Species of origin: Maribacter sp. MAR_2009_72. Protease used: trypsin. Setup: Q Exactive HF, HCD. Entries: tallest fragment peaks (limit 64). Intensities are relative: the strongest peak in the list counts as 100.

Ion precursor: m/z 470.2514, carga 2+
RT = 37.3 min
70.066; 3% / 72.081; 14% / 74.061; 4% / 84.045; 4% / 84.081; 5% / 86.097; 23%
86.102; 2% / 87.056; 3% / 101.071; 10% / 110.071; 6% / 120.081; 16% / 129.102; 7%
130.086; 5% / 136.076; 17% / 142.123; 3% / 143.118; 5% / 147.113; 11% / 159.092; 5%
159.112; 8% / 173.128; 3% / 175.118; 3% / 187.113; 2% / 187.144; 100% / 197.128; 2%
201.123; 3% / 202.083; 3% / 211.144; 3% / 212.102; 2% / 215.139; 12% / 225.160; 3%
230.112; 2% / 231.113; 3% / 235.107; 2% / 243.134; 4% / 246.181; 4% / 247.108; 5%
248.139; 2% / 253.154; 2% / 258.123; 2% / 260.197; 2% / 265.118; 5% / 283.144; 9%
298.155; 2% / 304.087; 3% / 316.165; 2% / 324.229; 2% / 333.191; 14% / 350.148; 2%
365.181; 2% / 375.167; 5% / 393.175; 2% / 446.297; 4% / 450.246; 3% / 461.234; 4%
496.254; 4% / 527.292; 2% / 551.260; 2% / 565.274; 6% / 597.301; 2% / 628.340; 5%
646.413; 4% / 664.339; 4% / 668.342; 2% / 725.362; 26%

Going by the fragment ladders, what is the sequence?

A precursor at m/z 470.2514 with charge 2+ means a neutral mass of 938.488 Da.

Reading from the C-terminal end, the y series starts at water plus a proton (19.018):
y1 147.113: +128.095 = K
y2 333.191: +186.078 = W
y3 496.254: +163.063 = Y
y4 597.301: +101.047 = T
y5 668.342: +71.041 = A
y6 725.362: +57.020 = G
The last y ion falls 214.13 short of MH+, which corresponds to a gap that could be L/I + T

Sequence with mass gaps: [214.13]GATYWK.

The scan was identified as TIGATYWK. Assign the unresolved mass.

The gap of 214.13 is TI, calculated 214.132.
The whole peptide comes to 938.486 Da, against 938.488 measured.

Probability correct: 99%
Marked peaks: 74.061 -> a1, 84.081 -> imm K-17, 86.097 -> imm L/I, 129.102 -> y1-18, 130.086 -> y1-17, 136.076 -> imm Y, 147.113 -> y1, 159.092 -> imm W, 187.144 -> a2, 197.128 -> b2-18, 212.102 -> int(GAT-18), 215.139 -> b2, 230.112 -> int(GAT), 247.108 -> int(TY-18), 265.118 -> int(TY), 316.165 -> y2-17, 333.191 -> y2, 350.148 -> int(YW), 393.175 -> int(GATY), 496.254 -> y3, 597.301 -> y4, 668.342 -> y5, 725.362 -> y6